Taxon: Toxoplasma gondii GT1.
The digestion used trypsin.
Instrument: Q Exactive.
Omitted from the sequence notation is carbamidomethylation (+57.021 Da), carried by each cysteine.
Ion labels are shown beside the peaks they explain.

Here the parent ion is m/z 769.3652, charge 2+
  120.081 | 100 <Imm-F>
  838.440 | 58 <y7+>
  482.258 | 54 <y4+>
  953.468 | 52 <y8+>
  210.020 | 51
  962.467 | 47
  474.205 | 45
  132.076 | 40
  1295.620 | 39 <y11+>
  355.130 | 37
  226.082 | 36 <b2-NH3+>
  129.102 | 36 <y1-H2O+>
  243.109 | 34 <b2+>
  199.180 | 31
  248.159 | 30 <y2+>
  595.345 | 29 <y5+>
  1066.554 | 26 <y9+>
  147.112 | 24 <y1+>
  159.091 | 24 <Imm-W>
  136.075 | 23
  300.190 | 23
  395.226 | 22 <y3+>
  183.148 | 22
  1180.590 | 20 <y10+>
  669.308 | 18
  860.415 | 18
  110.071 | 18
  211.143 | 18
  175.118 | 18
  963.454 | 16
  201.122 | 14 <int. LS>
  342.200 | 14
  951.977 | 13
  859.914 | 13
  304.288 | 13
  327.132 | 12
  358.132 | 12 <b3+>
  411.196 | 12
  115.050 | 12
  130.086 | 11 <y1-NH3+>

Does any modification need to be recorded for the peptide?
The answer is no.

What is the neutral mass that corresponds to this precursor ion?
Result 1536.716 Da; calc: (m/z − 1.00728) × 2.

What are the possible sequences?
{"NQDNLDGWLSFTK": 0.99}

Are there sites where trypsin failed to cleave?
Count: 0.

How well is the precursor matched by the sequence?
The error is -3.3 ppm, given a calculated m/z of 769.3677.